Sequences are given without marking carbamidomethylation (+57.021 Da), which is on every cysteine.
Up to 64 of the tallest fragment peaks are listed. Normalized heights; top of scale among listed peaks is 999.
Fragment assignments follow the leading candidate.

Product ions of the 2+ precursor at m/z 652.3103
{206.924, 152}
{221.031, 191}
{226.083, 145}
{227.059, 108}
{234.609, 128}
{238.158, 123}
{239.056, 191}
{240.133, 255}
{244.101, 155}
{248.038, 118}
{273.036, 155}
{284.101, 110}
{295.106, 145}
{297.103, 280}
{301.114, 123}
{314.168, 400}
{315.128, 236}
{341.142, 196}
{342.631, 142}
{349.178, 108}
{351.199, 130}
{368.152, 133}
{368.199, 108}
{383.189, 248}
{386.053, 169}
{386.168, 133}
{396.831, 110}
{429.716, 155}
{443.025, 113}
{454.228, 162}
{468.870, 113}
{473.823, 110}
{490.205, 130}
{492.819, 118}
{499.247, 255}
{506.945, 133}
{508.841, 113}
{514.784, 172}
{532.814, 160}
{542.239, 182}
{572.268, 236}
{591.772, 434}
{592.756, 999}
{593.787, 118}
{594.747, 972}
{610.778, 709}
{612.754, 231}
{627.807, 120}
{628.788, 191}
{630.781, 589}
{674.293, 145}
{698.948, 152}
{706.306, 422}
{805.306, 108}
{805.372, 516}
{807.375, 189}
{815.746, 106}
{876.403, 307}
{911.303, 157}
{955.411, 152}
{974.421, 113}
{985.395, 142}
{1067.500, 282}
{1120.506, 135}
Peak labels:
* 706.306 = y7
* 805.372 = y8 +V
* 876.403 = y9 +A
* 314.168 = b3 +ALE
* 499.247 = b5 +NA
Candidate peptides: {"ALENAVGDEGNSK": 0.90}
Modified residues: none
Chemical formula: C52H86N16O23
Mass error: +0.7 ppm
Explained intensity: 14%
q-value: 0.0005
Taxon: Saccharomyces cerevisiae

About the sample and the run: The analysed material came from Saccharomyces cerevisiae. Sample conditions: material: mitochondria. For digestion, trypsin was used. Spectra from impact II. Multiply charged fragments may be listed at their singly charged m/z, since the data were charge-deconvoluted.